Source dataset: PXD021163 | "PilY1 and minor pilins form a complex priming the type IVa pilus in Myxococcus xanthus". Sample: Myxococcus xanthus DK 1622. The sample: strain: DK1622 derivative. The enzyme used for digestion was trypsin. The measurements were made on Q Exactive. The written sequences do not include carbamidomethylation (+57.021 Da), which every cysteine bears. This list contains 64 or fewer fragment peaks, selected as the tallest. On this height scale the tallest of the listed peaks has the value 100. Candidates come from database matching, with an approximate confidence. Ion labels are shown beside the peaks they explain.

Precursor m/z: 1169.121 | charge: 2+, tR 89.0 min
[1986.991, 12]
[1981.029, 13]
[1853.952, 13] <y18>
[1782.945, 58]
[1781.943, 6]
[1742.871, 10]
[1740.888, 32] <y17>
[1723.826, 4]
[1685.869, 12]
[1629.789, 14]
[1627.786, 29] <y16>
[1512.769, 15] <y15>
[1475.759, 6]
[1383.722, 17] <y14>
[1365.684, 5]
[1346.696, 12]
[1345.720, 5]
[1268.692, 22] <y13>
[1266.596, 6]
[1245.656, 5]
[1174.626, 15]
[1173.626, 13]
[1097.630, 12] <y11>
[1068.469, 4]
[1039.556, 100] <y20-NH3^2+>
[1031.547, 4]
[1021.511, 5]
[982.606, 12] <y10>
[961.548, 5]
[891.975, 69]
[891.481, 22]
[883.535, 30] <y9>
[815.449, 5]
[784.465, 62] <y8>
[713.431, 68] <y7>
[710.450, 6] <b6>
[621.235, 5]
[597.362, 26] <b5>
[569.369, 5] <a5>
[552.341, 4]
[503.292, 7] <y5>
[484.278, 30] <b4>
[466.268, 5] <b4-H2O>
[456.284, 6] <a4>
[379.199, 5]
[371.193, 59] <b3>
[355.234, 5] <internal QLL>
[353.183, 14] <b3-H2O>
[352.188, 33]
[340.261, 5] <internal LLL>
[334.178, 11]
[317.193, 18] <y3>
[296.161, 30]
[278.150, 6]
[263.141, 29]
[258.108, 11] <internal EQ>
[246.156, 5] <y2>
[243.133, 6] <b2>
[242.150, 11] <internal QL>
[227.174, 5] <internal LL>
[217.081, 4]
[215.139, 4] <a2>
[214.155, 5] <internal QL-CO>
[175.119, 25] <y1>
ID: IEQLLLDEDGNDVVAPLSVAAR
P(correct): 99%
Elemental formula: C101H169N27O36
Intensity explained: 60%
Backbone bonds with an ion: 17 of 21
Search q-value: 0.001
Protein: Exodeoxyribonuclease 7 small subunit (xseB, Q1D3G1)
Neutral mass: 2336.227 Da
Order taken from the database: I1-E2, G10-N11, P16-L17, S18-V19